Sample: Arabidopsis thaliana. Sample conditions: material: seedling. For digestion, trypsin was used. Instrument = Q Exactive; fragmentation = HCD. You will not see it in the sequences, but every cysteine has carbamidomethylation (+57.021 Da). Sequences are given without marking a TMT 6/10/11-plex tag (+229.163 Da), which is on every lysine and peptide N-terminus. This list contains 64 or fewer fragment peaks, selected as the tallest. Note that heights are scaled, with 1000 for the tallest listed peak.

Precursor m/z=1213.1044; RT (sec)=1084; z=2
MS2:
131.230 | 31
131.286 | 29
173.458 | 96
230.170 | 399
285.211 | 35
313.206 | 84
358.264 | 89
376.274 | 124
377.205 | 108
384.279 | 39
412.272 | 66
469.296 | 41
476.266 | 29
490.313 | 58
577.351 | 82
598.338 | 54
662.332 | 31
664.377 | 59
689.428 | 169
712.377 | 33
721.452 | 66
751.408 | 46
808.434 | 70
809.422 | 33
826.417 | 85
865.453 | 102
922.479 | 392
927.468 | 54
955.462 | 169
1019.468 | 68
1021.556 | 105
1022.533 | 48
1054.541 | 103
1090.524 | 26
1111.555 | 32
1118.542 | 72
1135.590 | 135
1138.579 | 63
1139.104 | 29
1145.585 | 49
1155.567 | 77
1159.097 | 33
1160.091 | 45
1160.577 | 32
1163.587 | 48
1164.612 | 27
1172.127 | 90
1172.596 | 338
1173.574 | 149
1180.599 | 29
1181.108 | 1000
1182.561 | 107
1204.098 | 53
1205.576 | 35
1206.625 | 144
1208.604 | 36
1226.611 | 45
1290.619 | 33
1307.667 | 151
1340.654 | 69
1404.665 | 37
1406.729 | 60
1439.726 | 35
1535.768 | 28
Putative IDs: {"M[+15.9949]VGENNEVTANVGGGSSSNK": "very high, 99%"}
Modifications: oxidation on M1
Elemental formula: C92[13C]8H167N27[15N]2O38S
Precursor mass error: -0.6 ppm
Explained intensity: 67%
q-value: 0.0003
Protein match: Chaperone protein ClpC1, chloroplastic (CLPC1, Q9FI56)
Location: 234-253
Species: Arabidopsis thaliana
Peak assignments:
ion	m/z
precursor-CH4SO²⁺	1181.108
intact tag	230.170
y8	922.479
b7-CH4SO	955.462
y12	1307.667
y11	1206.625
y10	1135.590
y1	376.274
b1	377.205
y9	1021.556
b8-CH4SO	1054.541
y7	865.453
y1-H2O	358.264
y3	577.351
b8	1118.542
y6	808.434
b11-CH4SO	1340.654
b7	1019.468
b2-CH4SO	412.272
y13	1406.729
y4	664.377
y2	490.313
b4-CH4SO	598.338
precursor-H2O²⁺	1204.098
y5	751.408
b10-CH4SO	1226.611
b3-CH4SO	469.296
b11	1404.665
b12-CH4SO	1439.726
b10	1290.619
b5-CH4SO	712.377
b4	662.332
b2	476.266
y14	1535.768